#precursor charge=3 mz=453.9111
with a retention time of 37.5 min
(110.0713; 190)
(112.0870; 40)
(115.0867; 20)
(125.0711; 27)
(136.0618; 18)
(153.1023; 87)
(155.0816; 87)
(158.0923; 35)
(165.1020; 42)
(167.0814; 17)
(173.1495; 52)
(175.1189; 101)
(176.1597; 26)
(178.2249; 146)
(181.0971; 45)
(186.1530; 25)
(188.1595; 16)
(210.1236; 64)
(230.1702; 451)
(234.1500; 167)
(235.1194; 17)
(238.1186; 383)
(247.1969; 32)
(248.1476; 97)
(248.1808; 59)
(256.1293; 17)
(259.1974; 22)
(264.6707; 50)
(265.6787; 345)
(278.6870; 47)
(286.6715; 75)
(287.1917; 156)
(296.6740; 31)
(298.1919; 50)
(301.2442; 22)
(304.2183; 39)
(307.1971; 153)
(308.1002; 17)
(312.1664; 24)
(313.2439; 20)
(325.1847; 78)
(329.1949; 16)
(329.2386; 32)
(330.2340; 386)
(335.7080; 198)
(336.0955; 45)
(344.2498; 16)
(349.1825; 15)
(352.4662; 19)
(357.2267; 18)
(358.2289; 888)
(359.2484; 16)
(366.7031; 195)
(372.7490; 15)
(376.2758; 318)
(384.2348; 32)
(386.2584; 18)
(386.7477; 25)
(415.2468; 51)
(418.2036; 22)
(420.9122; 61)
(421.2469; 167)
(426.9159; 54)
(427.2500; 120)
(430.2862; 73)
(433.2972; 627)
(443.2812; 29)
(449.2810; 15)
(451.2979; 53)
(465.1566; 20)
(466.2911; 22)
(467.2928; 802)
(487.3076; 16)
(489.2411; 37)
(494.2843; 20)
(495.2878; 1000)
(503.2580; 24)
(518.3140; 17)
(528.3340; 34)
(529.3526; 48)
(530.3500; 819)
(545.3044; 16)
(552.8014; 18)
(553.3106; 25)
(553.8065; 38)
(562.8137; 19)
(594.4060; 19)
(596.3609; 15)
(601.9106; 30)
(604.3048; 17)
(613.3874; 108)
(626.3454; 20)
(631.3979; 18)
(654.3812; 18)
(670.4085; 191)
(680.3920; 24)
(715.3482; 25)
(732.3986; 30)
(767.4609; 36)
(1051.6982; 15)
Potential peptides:
- [TMT6plex]-GAHPGT[Phospho]PGK[TMT6plex] - 99%
Formula: C51[13C]8H97N14[15N]2O18P
Bonds covered: 8 of 8
Protein match: Treacle protein (Tcof1, O08784)
Protein's organism: Mus musculus
Residues the ladder does not order: none
Peak identities: {"110.0713": "Imm-H", "155.0816": "int PG", "230.1702": "intact tag", "235.1194": "int HP", "248.1476": "b3²⁺", "259.1974": "a1", "265.6787": "y3²⁺", "287.1917": "b1", "296.6740": "b4²⁺", "307.1971": "y4-H3PO4²⁺", "325.1847": "b5²⁺", "330.2340": "a2", "335.7080": "y5-H3PO4²⁺", "336.0955": "int PGT[Phospho]", "358.2289": "b2", "359.2484": "y1-NH3", "366.7031": "b6-H3PO4²⁺", "376.2758": "y1", "384.2348": "y6-H3PO4²⁺", "433.2972": "y2", "467.2928": "a3", "495.2878": "b3", "530.3500": "y3", "613.3874": "y4-H3PO4", "670.4085": "y5-H3PO4", "732.3986": "b6-H3PO4", "767.4609": "y6-H3PO4"}

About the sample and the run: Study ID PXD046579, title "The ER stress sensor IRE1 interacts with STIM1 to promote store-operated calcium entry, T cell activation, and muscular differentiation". Species sampled: Mus musculus. Sample conditions: strain: mouse embryonic fibroblasts; material: cells; medium: 25 mM glucose medium; extract: Fe-NTA phosphopeptide enrichment; mixed genotypes: IRE1 knockout and IRE1 knockout with IRE1-HA re-expression. The proteins were cleaved with trypsin. Fragmentation by HCD; spectra measured on Orbitrap Fusion Lumos.